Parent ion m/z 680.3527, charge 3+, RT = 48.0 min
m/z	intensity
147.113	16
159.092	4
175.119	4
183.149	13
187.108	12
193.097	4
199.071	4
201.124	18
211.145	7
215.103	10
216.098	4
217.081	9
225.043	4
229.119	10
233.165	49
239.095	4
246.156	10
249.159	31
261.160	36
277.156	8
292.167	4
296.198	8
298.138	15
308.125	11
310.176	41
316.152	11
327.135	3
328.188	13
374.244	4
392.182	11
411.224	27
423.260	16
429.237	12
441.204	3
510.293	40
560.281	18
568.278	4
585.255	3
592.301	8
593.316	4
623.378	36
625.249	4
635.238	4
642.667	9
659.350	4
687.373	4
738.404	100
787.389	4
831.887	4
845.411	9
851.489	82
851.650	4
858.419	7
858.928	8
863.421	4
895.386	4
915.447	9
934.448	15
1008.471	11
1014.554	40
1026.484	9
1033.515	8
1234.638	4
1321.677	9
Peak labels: 147.113 (y1 +K), 310.176 (y2 +Y), 423.260 (y3 +L), 510.293 (y4 +S), 623.378 (y5 +I), 738.404 (y6 +D), 851.489 (y7 +L), 1014.554 (y8 +Y), 1234.638 (y10 +GY), 1321.677 (y11 +S), 261.160 (b2 +LF), 374.244 (b3 +L), 292.167 (y2-H2O), 845.411 (b8-NH3), 1008.471 (b9-NH3), 233.165 (a2), 199.071 (ES-H2O internal), 201.124 (IS internal), 216.098 (TN internal), 217.081 (ES internal), 229.119 (LD internal), 249.159 (YL-CO internal), 277.156 (YL internal), 298.138 (DIS-H2O internal), 308.125 (SGY internal), 316.152 (DIS internal), 327.135 (YY internal), 392.182 (YLD internal), 429.237 (LDIS internal)
What it could be:
1. LFLTNESGYYLDISLYK: uncertain
2. LFITNESGYYLDISLYK: uncertain
Precursor neutral mass: 2038.036 Da

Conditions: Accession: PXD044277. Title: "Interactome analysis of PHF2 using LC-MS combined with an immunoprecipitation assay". Taxon: Homo sapiens. enzyme=trypsin. Spectra from Q Exactive, fragmentation method HCD.